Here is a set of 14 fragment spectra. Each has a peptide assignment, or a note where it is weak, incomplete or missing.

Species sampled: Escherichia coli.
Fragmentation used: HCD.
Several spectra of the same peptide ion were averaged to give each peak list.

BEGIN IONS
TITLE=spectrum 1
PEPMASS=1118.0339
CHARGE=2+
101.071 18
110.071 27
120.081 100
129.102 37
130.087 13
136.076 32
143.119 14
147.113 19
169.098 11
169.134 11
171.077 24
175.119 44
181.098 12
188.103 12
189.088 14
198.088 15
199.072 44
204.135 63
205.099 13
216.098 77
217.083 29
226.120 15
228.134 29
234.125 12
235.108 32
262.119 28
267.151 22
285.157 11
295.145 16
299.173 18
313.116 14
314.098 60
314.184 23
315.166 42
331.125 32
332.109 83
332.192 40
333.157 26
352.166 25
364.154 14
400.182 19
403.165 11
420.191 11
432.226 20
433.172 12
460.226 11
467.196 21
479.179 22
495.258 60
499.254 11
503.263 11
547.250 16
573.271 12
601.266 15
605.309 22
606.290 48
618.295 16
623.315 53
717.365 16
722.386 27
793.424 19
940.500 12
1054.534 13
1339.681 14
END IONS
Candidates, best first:
1) N(+0.98)TDFFGLVDGLN(+0.98)FAVQYQGK: 99%
Mods: deamidation on N1 and deamidation on N12; Backbone bonds with an ion: 11 of 19; Order taken from the database: N1-T2, F5-N12
Annotation: 101.07 -> Q immonium; 120.08 -> F immonium; 129.10 -> y1-H2O+; 130.09 -> y1-NH3+; 136.08 -> Y immonium; 147.11 -> y1+; 189.09 -> a2+; 199.07 -> b2-H2O+; 204.14 -> y2+; 205.10 -> internal FG; 217.08 -> b2+; 228.13 -> internal VQ; 267.15 -> internal FF-CO; 295.15 -> internal FF; 299.17 -> internal AVQ; 314.10 -> b3-H2O+; 314.18 -> y3-H2O+; 315.17 -> y3-NH3+; 332.11 -> b3+; 332.19 -> y3+; 352.17 -> internal FFG; 364.15 -> internal TDF; 420.19 -> internal QYQ; 467.20 -> internal DFFG; 479.18 -> b4+; 495.26 -> y4+; 606.29 -> y5-NH3+; 623.32 -> y5+; 722.39 -> y6+; 793.42 -> y7+; 940.50 -> y8+

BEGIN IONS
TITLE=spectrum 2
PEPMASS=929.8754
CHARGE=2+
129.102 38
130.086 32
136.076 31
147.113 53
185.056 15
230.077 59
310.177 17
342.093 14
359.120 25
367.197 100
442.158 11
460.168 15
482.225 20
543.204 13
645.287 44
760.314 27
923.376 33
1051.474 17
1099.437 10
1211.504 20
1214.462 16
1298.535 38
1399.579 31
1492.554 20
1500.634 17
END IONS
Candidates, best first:
1) N(+0.98)NETTSC(+57.02)KYDYDGYK: 75%
2) NN(+0.98)ETTSC(+57.02)KYDYDGYK: 25%
The fragments leave the site open.
Annotation for the first candidate: 129.10 -> y1-H2O+; 130.09 -> y1-NH3+; 136.08 -> Y immonium; 147.11 -> y1+; 230.08 -> b2+; 310.18 -> y2+; 342.09 -> b3-NH3+; 359.12 -> b3+; 367.20 -> y3+; 442.16 -> b4-H2O+; 460.17 -> b4+; 482.23 -> y4+; 543.20 -> b5-H2O+; 645.29 -> y5+; 760.31 -> y6+; 923.38 -> y7+; 1051.47 -> y8+; 1099.44 -> b9+; 1211.50 -> y9+; 1214.46 -> b10+; 1298.54 -> y10+; 1399.58 -> y11+; 1492.55 -> b12+; 1500.63 -> y12+

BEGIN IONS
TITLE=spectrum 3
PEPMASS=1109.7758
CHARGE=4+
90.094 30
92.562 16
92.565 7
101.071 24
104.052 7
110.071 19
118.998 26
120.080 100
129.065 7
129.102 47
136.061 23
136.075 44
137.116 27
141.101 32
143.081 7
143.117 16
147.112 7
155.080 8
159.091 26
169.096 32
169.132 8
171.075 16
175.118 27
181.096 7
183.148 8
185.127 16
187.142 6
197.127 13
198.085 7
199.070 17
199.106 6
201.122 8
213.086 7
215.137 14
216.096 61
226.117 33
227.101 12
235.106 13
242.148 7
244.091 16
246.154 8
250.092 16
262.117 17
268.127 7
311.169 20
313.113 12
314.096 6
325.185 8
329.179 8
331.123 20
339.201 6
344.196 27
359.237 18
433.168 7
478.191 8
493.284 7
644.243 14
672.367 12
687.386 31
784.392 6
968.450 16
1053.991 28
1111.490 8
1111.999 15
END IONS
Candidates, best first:
1) NTDFFGLVDGLNFAVQYQGKN(+0.98)GNPSGEGFTSGVTNN(+0.98)GRDALR: 55%
Annotation: 101.07 -> Q immonium; 120.08 -> F immonium; 136.08 -> Y immonium; 175.12 -> y1+; 198.09 -> b2-H2O+; 199.07 -> b2-NH3+; 216.10 -> b2+; 244.09 -> internal GEG; 313.11 -> b3-H2O+; 314.10 -> b3-NH3+; 331.12 -> b3+; 344.20 -> y6++; 359.24 -> y3+; 478.19 -> b4+; 687.39 -> y6+; 784.39 -> y7-H2O+; 968.45 -> y19++; 1053.99 -> y21++; 1111.49 -> y22++; 1112.00 -> y22++ isotope

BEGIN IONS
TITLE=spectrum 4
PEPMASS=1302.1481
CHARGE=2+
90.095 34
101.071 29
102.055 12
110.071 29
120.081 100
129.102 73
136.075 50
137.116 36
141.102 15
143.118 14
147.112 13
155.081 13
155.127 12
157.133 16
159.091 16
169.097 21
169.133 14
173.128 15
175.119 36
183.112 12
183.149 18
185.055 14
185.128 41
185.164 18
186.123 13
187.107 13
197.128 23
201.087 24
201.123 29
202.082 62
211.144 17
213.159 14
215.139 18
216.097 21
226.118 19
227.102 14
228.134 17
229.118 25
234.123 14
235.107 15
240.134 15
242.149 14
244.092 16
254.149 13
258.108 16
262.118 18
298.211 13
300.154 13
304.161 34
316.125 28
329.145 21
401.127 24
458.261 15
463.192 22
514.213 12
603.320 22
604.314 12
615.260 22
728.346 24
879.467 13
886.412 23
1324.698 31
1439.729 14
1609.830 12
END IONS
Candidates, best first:
1) NSNFFGLVDGLN(+0.98)FAVQYLGKNER: 90%
Mods: deamidation on N12; Backbone bonds with an ion: 9 of 22; Order taken from the database: N1-S2, F5-D9, G10-L11, F13-L18, G19-N21
Annotation: 101.07 -> Q immonium; 102.06 -> E immonium; 120.08 -> F immonium; 136.08 -> Y immonium; 175.12 -> y1+; 185.06 -> b2-NH3+; 202.08 -> b2+; 304.16 -> y2+; 316.13 -> b3+; 463.19 -> b4+; 603.32 -> y5+; 604.31 -> y5+ isotope; 1324.70 -> y11+; 1439.73 -> y12+; 1609.83 -> y14+

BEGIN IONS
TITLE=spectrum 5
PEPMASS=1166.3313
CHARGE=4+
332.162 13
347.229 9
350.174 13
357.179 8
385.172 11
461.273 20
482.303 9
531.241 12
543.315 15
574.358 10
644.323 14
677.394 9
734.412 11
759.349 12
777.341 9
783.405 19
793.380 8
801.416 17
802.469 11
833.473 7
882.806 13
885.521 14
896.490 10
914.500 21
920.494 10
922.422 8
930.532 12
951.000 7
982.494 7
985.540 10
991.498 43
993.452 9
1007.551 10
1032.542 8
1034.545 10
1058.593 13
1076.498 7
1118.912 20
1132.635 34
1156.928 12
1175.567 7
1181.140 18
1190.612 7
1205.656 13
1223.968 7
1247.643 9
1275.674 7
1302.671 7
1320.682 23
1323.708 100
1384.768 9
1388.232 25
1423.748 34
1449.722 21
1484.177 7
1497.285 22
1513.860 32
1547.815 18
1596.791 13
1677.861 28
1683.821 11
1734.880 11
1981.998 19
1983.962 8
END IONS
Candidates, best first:
1) N(+0.98)SSLQLDYATVN(+0.98)PYTFAEPTSPHIISAQEGRPIESLVMSAGLR: 90%
Mods: deamidation on N1 and deamidation on N12; Backbone bonds with an ion: 14 of 42; Order taken from the database: N1-Q5, T10-N12, P13-Y14, P19-S21, P22-I24, S26-R43
Annotation: 357.18 -> internal QLD; 385.17 -> b4-H2O+; 531.24 -> b5+; 644.32 -> b6+; 734.41 -> y14-H2O++; 759.35 -> b7+; 882.81 -> y25+++; 922.42 -> b8+; 951.00 -> y18++; 993.45 -> b9+; 1007.55 -> y19++; 1076.50 -> b10-H2O+; 1118.91 -> y31+++; 1175.57 -> b11-H2O+; 1181.14 -> y22++; 1223.97 -> y34+++; 1247.64 -> y35+++; 1323.71 -> y25++; 1388.23 -> y26++; 1423.75 -> y27++; 1497.29 -> y28++; 1547.82 -> y29++; 1677.86 -> y31++

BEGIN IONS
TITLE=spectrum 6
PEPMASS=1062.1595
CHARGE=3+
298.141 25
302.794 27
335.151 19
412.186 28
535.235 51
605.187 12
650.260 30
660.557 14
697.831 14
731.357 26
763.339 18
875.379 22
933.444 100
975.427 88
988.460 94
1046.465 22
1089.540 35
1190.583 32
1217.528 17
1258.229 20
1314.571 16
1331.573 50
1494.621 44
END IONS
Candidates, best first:
1) NFFDHVDIPAENIN(+0.98)LLNGNAPDIDAEC(+57.02)R: 55%
2) NFFDHVDIPAEN(+0.98)INLLNGNAPDIDAEC(+57.02)R: 35%
The fragments leave the site open.
Annotation for the first candidate: 298.14 -> internal PAE; 335.15 -> y2+; 412.19 -> internal PAEN; 535.24 -> y4+; 650.26 -> y5+; 763.34 -> y6+; 875.38 -> b7+; 975.43 -> y8+; 988.46 -> b8+; 1046.47 -> y9+; 1217.53 -> y11+; 1331.57 -> y12+

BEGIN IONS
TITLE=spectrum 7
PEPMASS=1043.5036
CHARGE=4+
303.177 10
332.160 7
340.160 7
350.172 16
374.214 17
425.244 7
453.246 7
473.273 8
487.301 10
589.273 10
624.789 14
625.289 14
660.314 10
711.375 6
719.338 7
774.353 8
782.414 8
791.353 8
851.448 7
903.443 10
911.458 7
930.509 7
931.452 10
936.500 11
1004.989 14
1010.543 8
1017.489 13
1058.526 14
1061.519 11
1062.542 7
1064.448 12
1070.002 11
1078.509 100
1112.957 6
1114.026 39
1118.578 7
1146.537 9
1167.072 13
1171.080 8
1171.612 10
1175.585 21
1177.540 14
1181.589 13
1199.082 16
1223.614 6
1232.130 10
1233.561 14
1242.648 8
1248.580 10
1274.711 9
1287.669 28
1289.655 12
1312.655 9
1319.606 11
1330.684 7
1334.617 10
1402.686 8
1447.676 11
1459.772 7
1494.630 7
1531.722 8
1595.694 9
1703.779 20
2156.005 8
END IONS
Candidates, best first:
1) NLN(+0.98)GDYISDALAAQ(+0.98)VGGIGIAPGANIGDEC(+57.02)ALFEATHGTAPK: 70%
2) N(+0.98)LNGDYISDALAAQ(+0.98)VGGIGIAPGANIGDEC(+57.02)ALFEATHGTAPK: 15%
The fragments leave the site open.
Annotation for the first candidate: 340.16 -> internal PGAN; 453.25 -> internal PGANI; 473.27 -> y5+; 711.38 -> y7+; 719.34 -> y21+++; 782.41 -> y8+; 791.35 -> b7+; 911.46 -> y9+; 1058.53 -> y10+; 1064.45 -> b10+; 1070.00 -> y21-NH3++; 1078.51 -> y21++; 1114.03 -> y22++; 1171.61 -> y11+; 1177.54 -> b11+; 1199.08 -> y24++; 1242.65 -> y12+; 1248.58 -> b12+; 1312.66 -> y27++; 1319.61 -> b13+; 1402.69 -> y13+; 1531.72 -> y14+; 1703.78 -> y16+; 2156.01 -> y21+

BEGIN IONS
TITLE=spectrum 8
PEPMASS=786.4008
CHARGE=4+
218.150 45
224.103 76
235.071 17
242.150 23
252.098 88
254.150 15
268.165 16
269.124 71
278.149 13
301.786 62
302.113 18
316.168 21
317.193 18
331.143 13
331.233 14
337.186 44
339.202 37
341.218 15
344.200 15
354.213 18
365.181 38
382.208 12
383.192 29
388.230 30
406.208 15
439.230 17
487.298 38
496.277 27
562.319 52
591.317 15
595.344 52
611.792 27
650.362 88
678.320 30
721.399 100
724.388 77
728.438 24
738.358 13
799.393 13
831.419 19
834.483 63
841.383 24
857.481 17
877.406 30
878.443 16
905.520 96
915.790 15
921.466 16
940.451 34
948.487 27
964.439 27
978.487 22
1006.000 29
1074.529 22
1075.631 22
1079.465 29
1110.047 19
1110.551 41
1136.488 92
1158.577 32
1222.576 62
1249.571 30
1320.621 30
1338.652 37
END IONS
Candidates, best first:
1) NGPLQAMLVAHDGPVLGLHPM(+15.99)FGPDSGSLAK: 90%
Mods: oxidation on M21; Backbone bonds with an ion: 13 of 30; Order taken from the database: N1-P3, A6-V9, G13-H19, P20-M21, G23-D25, S26-S28, A30-K31
Annotation: 218.15 -> y2+; 252.10 -> b3-NH3+; 254.15 -> internal GPV; 268.17 -> internal GPL; 269.12 -> b3+; 316.17 -> internal AML; 331.14 -> internal QAM; 331.23 -> y3+; 339.20 -> internal PLQ; 344.20 -> internal MLV; 354.21 -> a4+; 365.18 -> b4-NH3+; 382.21 -> b4+; 562.32 -> y6+; 611.79 -> y12++; 831.42 -> y9+; 878.44 -> y26+++; 948.49 -> y19++; 978.49 -> y10+; 1006.00 -> y20++; 1074.53 -> y21++; 1110.05 -> y22++; 1110.55 -> y22++ isotope; 1158.58 -> y12-CH4SO+; 1222.58 -> y12+

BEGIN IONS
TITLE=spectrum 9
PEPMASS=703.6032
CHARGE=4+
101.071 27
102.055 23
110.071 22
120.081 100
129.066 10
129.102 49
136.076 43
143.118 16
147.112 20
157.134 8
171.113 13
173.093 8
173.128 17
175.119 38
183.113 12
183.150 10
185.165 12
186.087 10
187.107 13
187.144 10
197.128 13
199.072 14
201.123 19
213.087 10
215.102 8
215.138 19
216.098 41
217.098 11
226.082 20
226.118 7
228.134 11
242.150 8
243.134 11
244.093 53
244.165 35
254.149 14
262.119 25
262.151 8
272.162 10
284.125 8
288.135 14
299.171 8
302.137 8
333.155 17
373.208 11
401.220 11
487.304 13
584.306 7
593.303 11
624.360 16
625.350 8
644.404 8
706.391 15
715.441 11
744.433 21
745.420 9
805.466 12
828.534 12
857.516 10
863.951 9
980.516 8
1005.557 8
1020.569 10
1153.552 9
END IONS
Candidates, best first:
1) NELNEAAETLANFLKDDAN(+0.98)IHAIQR: 75%
2) NELNEAAETLAN(+0.98)FLKDDANIHAIQR: 10%
The fragments leave the site open.
Annotation for the first candidate: 101.07 -> Q immonium; 102.06 -> E immonium; 110.07 -> H immonium; 120.08 -> F immonium; 175.12 -> y1+; 216.10 -> a2+; 217.10 -> a2+ isotope; 226.08 -> b2-H2O+; 244.09 -> b2+; 284.13 -> internal AET-H2O; 299.17 -> internal LAN; 302.14 -> internal AET; 333.16 -> internal ANF; 487.30 -> y4+; 624.36 -> y5+; 863.95 -> y15++; 1153.55 -> y10+

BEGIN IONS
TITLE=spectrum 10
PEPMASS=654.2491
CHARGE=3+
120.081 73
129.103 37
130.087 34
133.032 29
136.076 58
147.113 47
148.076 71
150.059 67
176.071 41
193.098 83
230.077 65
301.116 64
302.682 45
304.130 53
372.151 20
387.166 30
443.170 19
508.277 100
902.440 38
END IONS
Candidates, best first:
1) NDAADLGAAGGM(+15.99)GGM(+15.99)GGMGGMM: 15%
2) NDAADLGAAGGM(+15.99)GGMGGM(+15.99)GGMM: 10%
3) NDAADLGAAGGMGGM(+15.99)GGM(+15.99)GGMM: 10%
4) NDAADLGAAGGM(+15.99)GGMGGMGGM(+15.99)M: 5%
The fragments leave the site open.
Annotation for the first candidate: 150.06 -> y1+; 230.08 -> b2+; 301.12 -> b3+; 372.15 -> b4+

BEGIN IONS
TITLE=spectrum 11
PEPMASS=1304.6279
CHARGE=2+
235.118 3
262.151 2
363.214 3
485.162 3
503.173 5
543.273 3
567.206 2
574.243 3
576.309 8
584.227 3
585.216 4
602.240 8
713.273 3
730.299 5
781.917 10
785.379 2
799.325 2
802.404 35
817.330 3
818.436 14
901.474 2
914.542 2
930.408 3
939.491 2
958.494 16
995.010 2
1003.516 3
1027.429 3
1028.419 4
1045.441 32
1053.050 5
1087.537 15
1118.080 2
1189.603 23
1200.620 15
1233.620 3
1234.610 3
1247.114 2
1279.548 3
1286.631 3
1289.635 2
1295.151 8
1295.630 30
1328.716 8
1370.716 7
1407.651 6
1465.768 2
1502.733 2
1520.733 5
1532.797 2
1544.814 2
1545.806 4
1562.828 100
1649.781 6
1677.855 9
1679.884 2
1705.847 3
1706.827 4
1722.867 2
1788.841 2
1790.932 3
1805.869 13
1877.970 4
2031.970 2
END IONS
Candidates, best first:
1) N(+0.98)N(+0.98)GSEVQSLDPHKIEGVPESNISR: 90%
Mods: deamidation on N1 and deamidation on N2; Backbone bonds with an ion: 17 of 23; Order taken from the database: G3-E5, P18-E19, S20-I22, S23-R24
Annotation: 235.12 -> internal PH; 262.15 -> y2+; 363.21 -> internal PHK; 576.31 -> y5+; 585.22 -> b6-H2O+; 713.27 -> b7-H2O+; 781.92 -> y14++; 785.38 -> y7-NH3+; 802.40 -> y7+; 901.47 -> y8+; 939.49 -> y17++; 958.49 -> y9+; 995.01 -> y18-NH3++; 1003.52 -> y18++; 1028.42 -> b10-H2O+; 1053.05 -> y19++; 1087.54 -> y10+; 1189.60 -> y22++; 1200.62 -> y11+; 1247.11 -> y23++; 1295.63 -> prec-H2O++; 1328.72 -> y12+; 1465.77 -> y13+; 1544.81 -> y14-H2O+; 1545.81 -> y14-NH3+; 1562.83 -> y14+; 1677.86 -> y15+; 1788.84 -> b17-H2O+; 1790.93 -> y16+; 1877.97 -> y17+

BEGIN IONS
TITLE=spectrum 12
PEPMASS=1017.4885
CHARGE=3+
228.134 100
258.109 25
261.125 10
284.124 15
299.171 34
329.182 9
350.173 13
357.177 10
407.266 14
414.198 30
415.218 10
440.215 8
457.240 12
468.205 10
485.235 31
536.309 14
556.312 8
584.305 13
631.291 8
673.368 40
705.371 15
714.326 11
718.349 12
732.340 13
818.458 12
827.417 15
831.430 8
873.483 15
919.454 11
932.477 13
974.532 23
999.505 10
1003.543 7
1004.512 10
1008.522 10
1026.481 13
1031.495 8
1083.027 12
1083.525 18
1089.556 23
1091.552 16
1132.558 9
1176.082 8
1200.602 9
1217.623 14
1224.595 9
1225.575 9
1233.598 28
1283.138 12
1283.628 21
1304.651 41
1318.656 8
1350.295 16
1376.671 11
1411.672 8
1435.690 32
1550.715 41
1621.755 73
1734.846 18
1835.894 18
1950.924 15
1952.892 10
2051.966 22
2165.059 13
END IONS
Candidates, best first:
1) N(+0.98)IADAVN(+0.98)SVLTDTIADMSQDTSIHEFIK: 98%
Mods: deamidation on N1 and deamidation on N7; Backbone bonds with an ion: 22 of 27; Order taken from the database: N1-I2, A3-D4, S22-I23, F26-K28
Annotation: 258.11 -> internal ADA; 357.18 -> internal ADAV; 407.27 -> y3+; 415.22 -> internal N(+0.98)SVL; 468.21 -> b5-H2O+; 536.31 -> y4+; 673.37 -> y5+; 718.35 -> y12++; 873.48 -> y7+; 974.53 -> y8+; 999.51 -> b10+; 1026.48 -> y18++; 1083.03 -> y19++; 1083.53 -> b11-NH3+; 1089.56 -> y9+; 1132.56 -> y20++; 1176.08 -> y21++; 1200.60 -> y10-NH3+; 1217.62 -> y10+; 1224.60 -> y22-H2O++; 1233.60 -> y22++; 1283.14 -> y23++; 1283.63 -> y23++ isotope; 1304.65 -> y11+; 1318.66 -> y24++; 1411.67 -> y26++; 1435.69 -> y12+; 1550.72 -> y13+; 1621.76 -> y14+; 1734.85 -> y15+; 1835.89 -> y16+; 1950.92 -> y17+; 2051.97 -> y18+; 2165.06 -> y19+

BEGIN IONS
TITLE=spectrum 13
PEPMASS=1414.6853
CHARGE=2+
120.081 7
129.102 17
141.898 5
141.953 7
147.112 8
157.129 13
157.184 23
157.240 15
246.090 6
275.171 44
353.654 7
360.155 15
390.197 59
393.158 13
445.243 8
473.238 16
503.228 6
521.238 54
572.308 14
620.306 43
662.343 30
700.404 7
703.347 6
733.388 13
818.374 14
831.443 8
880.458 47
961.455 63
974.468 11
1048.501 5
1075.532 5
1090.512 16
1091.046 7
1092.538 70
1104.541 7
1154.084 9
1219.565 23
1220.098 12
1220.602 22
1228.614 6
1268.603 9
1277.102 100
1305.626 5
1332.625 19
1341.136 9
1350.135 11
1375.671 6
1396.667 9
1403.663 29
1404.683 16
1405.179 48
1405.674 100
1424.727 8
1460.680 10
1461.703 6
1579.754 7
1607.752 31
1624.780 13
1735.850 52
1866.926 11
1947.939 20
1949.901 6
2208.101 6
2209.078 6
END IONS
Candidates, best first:
1) N(+0.98)MFIRPSDEELAGFKPDFIVMN(+0.98)GAK: 98%
Mods: deamidation on N1 and deamidation on N22; Backbone bonds with an ion: 10 of 24; Order taken from the database: N1-D8, E9-A12, G13-K15, P16-D17, G23-A24
Annotation: 120.08 -> F immonium; 129.10 -> y1-H2O+; 147.11 -> y1+; 275.17 -> y3+; 360.16 -> internal PDF; 390.20 -> y4+; 473.24 -> internal PDFI; 521.24 -> y5+; 572.31 -> internal PDFIV; 620.31 -> y6+; 703.35 -> internal PDFIVM; 733.39 -> y7+; 880.46 -> y8+; 1048.50 -> b18++; 1092.54 -> y10+; 1220.10 -> b21++; 1220.60 -> b21++ isotope; 1268.60 -> b22-H2O++; 1332.63 -> b24-H2O++; 1405.67 -> prec-H2O++; 1424.73 -> y13+; 1866.93 -> y17+; 2209.08 -> b19+

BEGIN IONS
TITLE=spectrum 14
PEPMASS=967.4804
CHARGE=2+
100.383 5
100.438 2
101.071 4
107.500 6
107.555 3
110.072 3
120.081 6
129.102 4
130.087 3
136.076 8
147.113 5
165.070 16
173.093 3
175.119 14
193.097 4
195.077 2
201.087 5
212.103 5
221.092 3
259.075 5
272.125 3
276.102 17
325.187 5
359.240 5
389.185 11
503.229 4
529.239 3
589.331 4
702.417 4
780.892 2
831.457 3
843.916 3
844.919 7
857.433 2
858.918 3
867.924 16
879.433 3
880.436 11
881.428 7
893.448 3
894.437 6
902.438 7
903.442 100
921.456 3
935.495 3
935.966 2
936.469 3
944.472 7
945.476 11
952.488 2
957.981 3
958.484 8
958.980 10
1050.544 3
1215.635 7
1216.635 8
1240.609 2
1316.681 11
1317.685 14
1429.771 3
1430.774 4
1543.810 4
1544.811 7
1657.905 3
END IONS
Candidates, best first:
1) M(+15.99)QLN(+0.98)ITGN(+0.98)NVEITEALR: 50%
2) M(+15.99)QLN(+0.98)ITGNN(+0.98)VEITEALR: 50%
The fragments leave the site open.
Annotation for the first candidate: 101.07 -> Q immonium; 175.12 -> y1+; 212.10 -> b2-CH4SO+; 259.08 -> b2-NH3+; 276.10 -> b2+; 325.19 -> b3-CH4SO+; 359.24 -> y3+; 389.19 -> b3+; 589.33 -> y5+; 702.42 -> y6+; 831.46 -> y7+; 935.50 -> prec-CH4SO++; 958.48 -> prec-H2O++; 958.98 -> prec-H2O++ isotope